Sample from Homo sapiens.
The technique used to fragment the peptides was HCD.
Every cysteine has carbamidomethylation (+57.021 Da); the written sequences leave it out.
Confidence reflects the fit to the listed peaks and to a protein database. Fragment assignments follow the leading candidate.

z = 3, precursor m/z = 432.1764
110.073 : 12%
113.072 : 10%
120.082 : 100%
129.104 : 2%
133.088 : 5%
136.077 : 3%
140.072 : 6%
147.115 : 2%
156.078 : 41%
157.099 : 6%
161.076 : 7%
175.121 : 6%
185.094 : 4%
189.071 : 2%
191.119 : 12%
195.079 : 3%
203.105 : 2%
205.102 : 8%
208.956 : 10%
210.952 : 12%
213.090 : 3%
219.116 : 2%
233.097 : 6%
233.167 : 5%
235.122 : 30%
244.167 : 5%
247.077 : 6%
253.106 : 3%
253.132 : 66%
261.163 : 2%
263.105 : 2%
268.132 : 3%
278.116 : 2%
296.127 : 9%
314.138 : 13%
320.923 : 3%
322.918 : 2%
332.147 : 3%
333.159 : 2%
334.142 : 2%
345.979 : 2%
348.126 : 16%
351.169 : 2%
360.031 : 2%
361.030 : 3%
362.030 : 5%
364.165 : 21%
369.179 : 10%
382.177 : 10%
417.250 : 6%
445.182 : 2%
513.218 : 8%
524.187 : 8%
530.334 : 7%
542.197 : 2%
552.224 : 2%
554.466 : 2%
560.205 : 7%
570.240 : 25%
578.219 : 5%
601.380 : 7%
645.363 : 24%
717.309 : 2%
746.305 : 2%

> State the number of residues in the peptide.
11 residues in total.

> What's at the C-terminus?
The residue is histidine (H).

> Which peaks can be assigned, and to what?
156.078: y1 +H, 253.132: y2 +P, 382.177: y3 +E, 513.218: y4 +M, 570.240: y5 +G, 717.309: y6 +F, 332.147: b3 +ETT, 578.219: b5 +MD, 235.122: y2-H2O, 364.165: y3-H2O, 552.224: y5-H2O, 213.090: b2-H2O, 314.138: b3-H2O, 445.182: b4-H2O, 560.205: b5-H2O, 203.105: a2, 161.076: int. GM-CO, 189.071: int. GM, 205.102: int. TM-CO, 233.097: int. TM, 247.077: int. MD, 263.105: int. DF, 348.126: int. TMD, 110.073: imm H, 120.082: imm F

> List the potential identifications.
ETTMDFGMEPH [firm]

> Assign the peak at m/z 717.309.
m/z 717.309 is labelled y6, which refers to the last 6 residues (FGMEPH), charge 1+.

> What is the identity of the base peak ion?
The signal at m/z 120.082 is annotated imm F: the immonium ion of phenylalanine.